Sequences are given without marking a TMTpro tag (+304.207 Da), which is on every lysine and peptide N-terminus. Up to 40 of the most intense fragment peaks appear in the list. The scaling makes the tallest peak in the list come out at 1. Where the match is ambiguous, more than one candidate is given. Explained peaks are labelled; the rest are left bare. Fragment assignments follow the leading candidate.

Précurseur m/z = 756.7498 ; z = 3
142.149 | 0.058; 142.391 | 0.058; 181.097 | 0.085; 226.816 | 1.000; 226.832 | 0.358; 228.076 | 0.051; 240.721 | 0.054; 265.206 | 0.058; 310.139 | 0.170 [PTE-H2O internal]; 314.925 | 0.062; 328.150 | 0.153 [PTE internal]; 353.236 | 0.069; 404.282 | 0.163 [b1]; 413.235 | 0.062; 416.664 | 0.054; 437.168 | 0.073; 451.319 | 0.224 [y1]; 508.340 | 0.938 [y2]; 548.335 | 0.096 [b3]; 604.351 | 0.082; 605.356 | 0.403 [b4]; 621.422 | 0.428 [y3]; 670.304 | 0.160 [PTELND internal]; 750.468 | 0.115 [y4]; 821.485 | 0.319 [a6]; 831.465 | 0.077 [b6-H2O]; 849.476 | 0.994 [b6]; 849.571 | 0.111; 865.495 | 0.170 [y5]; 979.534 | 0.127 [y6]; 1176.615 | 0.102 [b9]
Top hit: VGSGPFPTELNDEIGK
Conf.: 99%
Modifications: only the fixed ones
Chemical formula: C89[13C]14H164N20[15N]4O32
Mass error: -0.8 ppm
Matched intensity: 67%
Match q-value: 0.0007
Residues the ladder does not order: G2-S3, P5-F6, P7-E9

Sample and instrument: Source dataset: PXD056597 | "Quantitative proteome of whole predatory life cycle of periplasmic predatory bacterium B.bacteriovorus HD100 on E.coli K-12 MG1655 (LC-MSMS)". Organism of origin: Bdellovibrio bacteriovorus HD100. The proteins were cleaved with trypsin. Instrument = Orbitrap Fusion Lumos.